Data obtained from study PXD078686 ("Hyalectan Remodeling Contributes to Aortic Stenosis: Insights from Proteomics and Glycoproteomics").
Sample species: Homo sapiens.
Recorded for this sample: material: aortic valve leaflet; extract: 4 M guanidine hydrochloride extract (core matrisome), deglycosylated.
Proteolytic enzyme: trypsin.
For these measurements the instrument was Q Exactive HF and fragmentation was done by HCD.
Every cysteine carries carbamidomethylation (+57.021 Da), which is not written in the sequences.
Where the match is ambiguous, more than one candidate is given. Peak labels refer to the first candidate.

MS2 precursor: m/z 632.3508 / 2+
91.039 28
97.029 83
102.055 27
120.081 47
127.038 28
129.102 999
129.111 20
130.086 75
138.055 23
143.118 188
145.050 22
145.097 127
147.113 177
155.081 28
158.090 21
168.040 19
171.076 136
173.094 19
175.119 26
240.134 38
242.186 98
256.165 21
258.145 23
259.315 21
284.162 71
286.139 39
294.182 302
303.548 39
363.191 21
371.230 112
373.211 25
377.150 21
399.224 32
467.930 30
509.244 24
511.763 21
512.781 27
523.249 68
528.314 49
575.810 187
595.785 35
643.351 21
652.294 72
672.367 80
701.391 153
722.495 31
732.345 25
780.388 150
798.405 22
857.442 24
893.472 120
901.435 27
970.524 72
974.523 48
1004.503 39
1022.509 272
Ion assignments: 147.113 is y1, 294.182 is y2, 523.249 is y4, 652.294 is y5, 780.388 is y6, 893.472 is y7, 1022.509 is y8, 511.763 is y8^2, 575.810 is y9^2, 242.186 is b2, 371.230 is b3, 970.524 is b8, 129.102 is y1-H2O, 130.086 is y1-NH3, 1004.503 is y8-H2O, 102.055 is imm. E, 120.081 is imm. F
Peptide call: IKEIKENDFK
Match probability: 99%
Alternative assignments: none in contention
PTMs: none
Elemental formula: C57H94N14O18
Bond coverage: 8 of 9
From protein: Asporin (ASPN, Q9BXN1)
Precursor neutral mass: 1262.687 Da